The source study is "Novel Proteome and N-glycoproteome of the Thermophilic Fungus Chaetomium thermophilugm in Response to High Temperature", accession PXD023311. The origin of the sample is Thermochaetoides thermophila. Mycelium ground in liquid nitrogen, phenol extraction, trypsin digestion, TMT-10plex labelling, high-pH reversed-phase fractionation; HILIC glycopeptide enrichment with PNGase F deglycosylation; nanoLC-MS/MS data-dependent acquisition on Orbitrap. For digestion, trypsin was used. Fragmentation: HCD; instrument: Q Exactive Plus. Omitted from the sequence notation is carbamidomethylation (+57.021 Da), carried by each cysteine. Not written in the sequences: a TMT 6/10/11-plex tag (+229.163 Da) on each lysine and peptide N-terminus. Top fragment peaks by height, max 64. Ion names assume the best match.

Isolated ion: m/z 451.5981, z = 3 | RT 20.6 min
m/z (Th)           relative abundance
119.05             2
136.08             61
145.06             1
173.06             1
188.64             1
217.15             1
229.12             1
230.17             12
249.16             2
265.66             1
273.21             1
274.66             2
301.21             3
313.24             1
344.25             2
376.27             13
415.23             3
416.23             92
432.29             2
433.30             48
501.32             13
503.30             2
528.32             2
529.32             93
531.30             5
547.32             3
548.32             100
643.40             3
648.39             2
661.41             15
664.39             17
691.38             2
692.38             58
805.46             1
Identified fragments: immonium Y at 136.08, int N(+0.98)G-CO at 145.06, int N(+0.98)G at 173.06, y1^2+ at 188.64, y2^2+ at 217.15, int DI at 229.12, tag ion at 230.17, a1 at 273.21, y3^2+ at 274.66, b1 at 301.21, y1 at 376.27, b2 at 416.23, y2 at 433.30, a3 at 501.32, b3 at 529.32, y3-NH3 at 531.30, y3 at 548.32, y4-H2O at 643.40, y4 at 661.41, a4 at 664.39, b4 at 692.38, b5 at 805.46
Candidate peptides:
- ADIYLN(+0.98)GK	very high
Mods: deamidation on N6; Theoretical neutral mass: 1351.7753 Da; Mass error: -2.1 ppm; Bonds covered: 7 of 7; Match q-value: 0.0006; Protein match: Hydrolase-like protein (CTHT_0049390, G0SB94); Residues: 132-139; Protein's organism: Chaetomium thermophilum; Observed mass: 1351.772 Da; Order not shown by the fragments: none